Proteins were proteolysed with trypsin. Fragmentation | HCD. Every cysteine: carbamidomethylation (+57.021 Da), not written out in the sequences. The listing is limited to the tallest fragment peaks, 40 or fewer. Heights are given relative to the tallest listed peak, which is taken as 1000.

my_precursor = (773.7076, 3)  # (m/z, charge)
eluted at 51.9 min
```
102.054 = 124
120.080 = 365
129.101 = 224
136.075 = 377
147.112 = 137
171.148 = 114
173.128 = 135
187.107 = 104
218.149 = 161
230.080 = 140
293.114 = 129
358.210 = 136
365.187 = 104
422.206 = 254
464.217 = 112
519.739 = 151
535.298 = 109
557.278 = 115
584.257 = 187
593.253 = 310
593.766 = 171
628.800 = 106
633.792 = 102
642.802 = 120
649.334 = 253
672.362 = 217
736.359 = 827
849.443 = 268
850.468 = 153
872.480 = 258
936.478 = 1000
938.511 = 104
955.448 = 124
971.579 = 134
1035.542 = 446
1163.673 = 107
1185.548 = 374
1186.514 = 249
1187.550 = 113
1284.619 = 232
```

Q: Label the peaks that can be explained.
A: 147.112 (y1) | 218.149 (y2) | 365.187 (y3) | 422.206 (y4) | 535.298 (y5) | 649.334 (y6) | 736.359 (y7) | 849.443 (y8) | 936.478 (y9) | 1035.542 (y10) | 293.114 (b2) | 593.253 (b10 2+) | 642.802 (b11 2+) | 129.101 (y1-H2O) | 672.362 (y7-CH4SO) | 872.480 (y9-CH4SO) | 519.739 (b9-H2O 2+) | 584.257 (b10-H2O 2+) | 633.792 (b11-H2O 2+) | 187.107 (internal VS) | 102.054 (imm. E) | 120.080 (imm. F) | 136.075 (imm. Y)

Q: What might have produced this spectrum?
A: YEKDQGSFTEVVSISNLGM(ox)AK
How sure: near certain, 99%